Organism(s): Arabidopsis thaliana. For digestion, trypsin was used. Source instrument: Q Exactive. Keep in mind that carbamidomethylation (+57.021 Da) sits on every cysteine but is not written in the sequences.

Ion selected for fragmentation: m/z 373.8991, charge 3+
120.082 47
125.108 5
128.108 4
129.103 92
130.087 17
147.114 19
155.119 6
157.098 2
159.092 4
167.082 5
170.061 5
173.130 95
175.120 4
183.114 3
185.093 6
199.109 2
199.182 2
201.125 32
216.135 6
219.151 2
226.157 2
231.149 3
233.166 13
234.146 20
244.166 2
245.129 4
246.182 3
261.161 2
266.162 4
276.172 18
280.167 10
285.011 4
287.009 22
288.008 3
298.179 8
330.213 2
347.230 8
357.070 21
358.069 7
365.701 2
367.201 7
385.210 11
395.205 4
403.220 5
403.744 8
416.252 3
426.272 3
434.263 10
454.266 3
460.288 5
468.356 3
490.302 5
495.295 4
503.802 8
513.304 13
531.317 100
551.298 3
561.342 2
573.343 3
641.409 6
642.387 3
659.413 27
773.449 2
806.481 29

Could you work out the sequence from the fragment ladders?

A neutral mass of 1118.675 Da follows from the precursor at m/z 373.8991 with charge 3+.

From a start of water plus a proton (19.018), the y ions read from the C-terminal end:
y1 147.114: +128.096 = K
y2 234.146: +87.032 = S
y3 347.230: +113.084 = L/I
y4 434.263: +87.033 = S
y5 531.317: +97.054 = P
y6 659.413: +128.096 = K
y7 806.481: +147.068 = F
Remaining mass between the last y ion and MH+: 313.20 = residues left unassigned

What the steps support is <gap 313.20>FKPSLSK; they leave the rest open. Mass does not tell L from I, so L stands for either.

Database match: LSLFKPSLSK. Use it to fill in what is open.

313.20 Da is LSL, whose residues add up to 313.200.
The whole peptide comes to 1118.670 Da, against 1118.675 measured.

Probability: 99%
Fragment matches: imm(F) = 120.082, y1-H2O = 129.103, y1-NH3 = 130.087, y1 = 147.114, int(PS-CO) = 157.098, int(PS-H2O) = 167.082, a2 = 173.130, b2-H2O = 183.114, int(PS) = 185.093, b2 = 201.125, y2-H2O = 216.135, int(KP) = 226.157, int(LF-CO) = 233.166, y2 = 234.146, int(LF) = 261.161, y5 2+ = 266.162, int(FK) = 276.172, int(PSL-H2O) = 280.167, int(PSL) = 298.179, y6 2+ = 330.213, y3 = 347.230, int(PSLS) = 385.210, y7 2+ = 403.744, y4-H2O = 416.252, int(KPSL) = 426.272, y4 = 434.263, y8 2+ = 460.288, y9-NH3 2+ = 495.295, y9 2+ = 503.802, y5-H2O = 513.304, y5 = 531.317, y6-NH3 = 642.387, y6 = 659.413, y7 = 806.481